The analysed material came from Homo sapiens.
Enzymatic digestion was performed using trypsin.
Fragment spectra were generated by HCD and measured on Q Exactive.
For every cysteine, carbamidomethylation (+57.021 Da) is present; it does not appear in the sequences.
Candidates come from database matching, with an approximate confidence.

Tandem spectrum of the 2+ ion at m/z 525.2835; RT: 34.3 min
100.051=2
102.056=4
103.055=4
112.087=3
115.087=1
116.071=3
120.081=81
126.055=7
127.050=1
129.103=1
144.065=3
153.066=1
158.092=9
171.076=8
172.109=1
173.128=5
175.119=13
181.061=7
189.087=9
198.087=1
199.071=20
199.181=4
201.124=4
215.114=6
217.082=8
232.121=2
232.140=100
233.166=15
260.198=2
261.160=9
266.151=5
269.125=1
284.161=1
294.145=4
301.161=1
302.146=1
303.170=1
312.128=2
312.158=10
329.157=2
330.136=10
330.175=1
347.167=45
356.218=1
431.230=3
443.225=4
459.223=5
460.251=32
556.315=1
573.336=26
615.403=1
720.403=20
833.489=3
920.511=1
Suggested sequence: ESLFLIN[Deamidated]GR, firm
Backbone bonds with an ion: 8 of 8; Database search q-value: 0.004; Protein match: Follistatin-related protein 4 (FSTL4, Q6MZW2); Taxon: Homo sapiens; Order not shown by the fragments: none
Marked peaks:
ion	m/z
y2	232.140
imm F	120.081
y3	347.167
y4	460.251
y5	573.336
b2-18	199.071
y6	720.403
LF-28 internal	233.166
y1	175.119
b3-18	312.158
a2	189.087
LF internal	261.160
y1-17	158.092
b2	217.082
y2-17	215.114
b4-18	459.223
SL-28 internal	173.128
y4-17	443.225
a1	102.056
SL internal	201.124
y7	833.489
imm R-17	112.087
y3-18	329.157
y8	920.511
y5-17	556.315